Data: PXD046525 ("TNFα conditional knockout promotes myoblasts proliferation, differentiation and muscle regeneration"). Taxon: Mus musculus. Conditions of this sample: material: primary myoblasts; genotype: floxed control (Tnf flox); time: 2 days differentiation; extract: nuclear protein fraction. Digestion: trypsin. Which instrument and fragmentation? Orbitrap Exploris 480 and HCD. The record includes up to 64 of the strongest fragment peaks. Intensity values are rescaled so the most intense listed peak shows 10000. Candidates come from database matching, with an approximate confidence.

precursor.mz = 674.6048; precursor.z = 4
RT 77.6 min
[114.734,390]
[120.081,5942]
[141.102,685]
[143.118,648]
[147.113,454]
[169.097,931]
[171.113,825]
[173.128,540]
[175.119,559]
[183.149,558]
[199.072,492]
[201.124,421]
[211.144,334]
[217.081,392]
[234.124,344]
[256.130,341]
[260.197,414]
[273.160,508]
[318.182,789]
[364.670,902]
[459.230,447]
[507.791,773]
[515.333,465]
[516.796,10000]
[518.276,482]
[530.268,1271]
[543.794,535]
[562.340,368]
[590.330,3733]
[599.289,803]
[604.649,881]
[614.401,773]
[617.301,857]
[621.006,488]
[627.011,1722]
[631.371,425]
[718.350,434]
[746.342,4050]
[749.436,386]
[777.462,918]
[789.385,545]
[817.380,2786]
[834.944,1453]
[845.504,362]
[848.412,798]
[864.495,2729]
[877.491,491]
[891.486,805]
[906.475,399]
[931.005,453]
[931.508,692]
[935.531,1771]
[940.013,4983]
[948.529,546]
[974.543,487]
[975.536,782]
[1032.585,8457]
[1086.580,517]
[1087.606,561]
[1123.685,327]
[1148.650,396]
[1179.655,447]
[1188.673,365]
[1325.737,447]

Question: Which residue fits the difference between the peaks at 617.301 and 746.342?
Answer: Spacing 129.041 -> glutamate (E), residue mass 129.043.

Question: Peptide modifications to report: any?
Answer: None to report.

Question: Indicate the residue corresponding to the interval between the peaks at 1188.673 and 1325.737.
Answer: Delta = 137.064; match: histidine (H) (residue mass 137.059).

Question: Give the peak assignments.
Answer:
ion	m/z
y(1)	147.113
y(2)	260.197
y(5)	631.371
y(7)	845.504
y(8)	974.543
y(10)	1188.673
y(11)	1325.737
y(14)++	834.944
y(15)++	891.486
y(16)++	940.013
y(16)+++	627.011
y(17)++	975.536
b(4)	459.230
b(5)	530.268
b(6)	617.301
b(7)	746.342
b(8)	817.380
y(16)-H2O++	931.005
y(16)-NH3++	931.508
b(6)-H2O	599.289
b(7)-H2O++	364.670
a(7)	718.350
a(8)	789.385

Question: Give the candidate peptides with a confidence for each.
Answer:
- RSQSASEAPLSQQHTLETLLEEIK, confident
Probable second peptide in the scan: GLFPASYVQVIR (2+, m/z 675.38): b(2) 171.113, y(1) 175.119, b(3) 318.182, y(4) 515.333, y(5) 614.401, y(6) 777.462, y(7) 864.495, y(8) 935.531, y(9) 1032.585, y(10) 1179.655